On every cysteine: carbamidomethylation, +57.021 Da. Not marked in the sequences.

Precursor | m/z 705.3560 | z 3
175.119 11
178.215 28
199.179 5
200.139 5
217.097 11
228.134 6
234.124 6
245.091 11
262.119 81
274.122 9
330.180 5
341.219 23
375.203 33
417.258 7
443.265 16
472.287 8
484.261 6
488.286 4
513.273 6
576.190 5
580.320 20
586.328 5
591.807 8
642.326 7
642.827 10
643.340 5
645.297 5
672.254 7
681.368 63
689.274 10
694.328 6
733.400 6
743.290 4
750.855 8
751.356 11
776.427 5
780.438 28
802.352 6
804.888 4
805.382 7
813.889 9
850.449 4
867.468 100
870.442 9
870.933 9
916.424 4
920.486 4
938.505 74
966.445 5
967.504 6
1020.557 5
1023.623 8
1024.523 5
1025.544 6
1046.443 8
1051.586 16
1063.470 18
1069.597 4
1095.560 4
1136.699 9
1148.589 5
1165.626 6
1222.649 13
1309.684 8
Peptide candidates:
1) FNLIDDSSGNLASVTYK(+114.04)R, very high, 99%
Mods: a diglycine remnant of ubiquitin on K17 | Formula: C91H144N26O32 | Monoisotopic mass: 2113.0440 Da | Mass error: +1.0 ppm | Cleavages seen: 14 of 17 | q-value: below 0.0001 | Protein: Sodium-dependent neutral amino acid transporter B(0)AT2 (SLC6A15, Q9H2J7) | Organism: Homo sapiens | Order not fixed by the main ion series: F1-N2, D5-S7
Assigned peaks:
175.119 11 (y1)
178.215 28 (?)
199.179 5 (?)
200.139 5 (int NL-CO)
217.097 11 (?)
228.134 6 (int NL)
234.124 6 (a2)
245.091 11 (b2-NH3)
262.119 81 (b2)
274.122 9 (?)
330.180 5 (?)
341.219 23 (int NLI)
375.203 33 (b3)
417.258 7 (y2)
443.265 16 (?)
472.287 8 (?)
484.261 6 (?)
488.286 4 (b4)
513.273 6 (?)
576.190 5 (?)
580.320 20 (y3)
586.328 5 (?)
591.807 8 (?)
642.326 7 (?)
642.827 10 (?)
643.340 5 (?)
645.297 5 (?)
672.254 7 (?)
681.368 63 (y4)
689.274 10 (?)
694.328 6 (?)
733.400 6 (?)
743.290 4 (?)
750.855 8 (?)
751.356 11 (?)
776.427 5 (?)
780.438 28 (y5)
802.352 6 (?)
804.888 4 (y14-H2O++)
805.382 7 (b7)
813.889 9 (y14++)
850.449 4 (y6-NH3)
867.468 100 (y6)
870.442 9 (y15++)
870.933 9 (?)
916.424 4 (?)
920.486 4 (y7-H2O)
938.505 74 (y7)
966.445 5 (?)
967.504 6 (?)
1020.557 5 (?)
1023.623 8 (?)
1024.523 5 (?)
1025.544 6 (?)
1046.443 8 (b10-NH3)
1051.586 16 (y8)
1063.470 18 (b10)
1069.597 4 (?)
1095.560 4 (?)
1136.699 9 (?)
1148.589 5 (?)
1165.626 6 (y9)
1222.649 13 (y10)
1309.684 8 (y11)
Probable co-eluting peptide: GLTEGLHGFHVHEFGDNTAGCTSAGPHFNPLSR/5 at m/z 704.73, with y4 at 472.29 | y5 at 586.33 | y6 at 733.40 | b11 at 1148.59

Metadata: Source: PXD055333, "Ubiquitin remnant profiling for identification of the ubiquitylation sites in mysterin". Species of origin: Homo sapiens. Sample conditions: strain: HEK293T; material: cells; genotype: mysterin RING finger mutant (H4014N) overexpression; extract: K-ε-GG ubiquitin remnant peptide enrichment. Digestion enzyme: trypsin. The instrument was Orbitrap Fusion Lumos, and the fragmentation method was HCD.